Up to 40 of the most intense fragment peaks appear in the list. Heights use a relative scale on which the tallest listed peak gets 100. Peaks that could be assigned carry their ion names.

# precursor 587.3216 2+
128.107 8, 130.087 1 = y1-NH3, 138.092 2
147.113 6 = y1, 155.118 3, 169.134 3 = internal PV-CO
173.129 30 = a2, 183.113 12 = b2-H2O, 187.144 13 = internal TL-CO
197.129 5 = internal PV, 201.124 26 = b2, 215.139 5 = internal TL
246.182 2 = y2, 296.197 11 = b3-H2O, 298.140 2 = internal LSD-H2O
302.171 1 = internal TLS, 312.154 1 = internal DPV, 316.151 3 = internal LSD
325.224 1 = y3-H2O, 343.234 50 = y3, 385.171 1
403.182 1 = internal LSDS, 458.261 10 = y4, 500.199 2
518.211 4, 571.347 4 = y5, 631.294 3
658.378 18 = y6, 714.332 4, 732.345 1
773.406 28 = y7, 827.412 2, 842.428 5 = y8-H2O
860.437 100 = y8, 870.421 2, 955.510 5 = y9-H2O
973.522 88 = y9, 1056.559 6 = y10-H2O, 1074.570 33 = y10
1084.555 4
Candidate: VTLSDSLDPVK
How sure: confident, 99%
Could also be: n/a
Precursor error: -0.2 ppm | Explained intensity: 93% | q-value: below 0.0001 | Observed mass: 1172.629 Da

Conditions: The study's record names Spodoptera frugiperda and Trichoplusia ni. Conditions of this sample: strain: High Five; material: cells; extract: tryptic peptides, high pH reversed-phase prefractionated; method: MaxQuant Andromeda peak list, HCD FTMS. Peptides were produced with trypsin as the protease. Peaks come from MaxQuant's processed lists, in which most multiply charged fragments are given as 1+.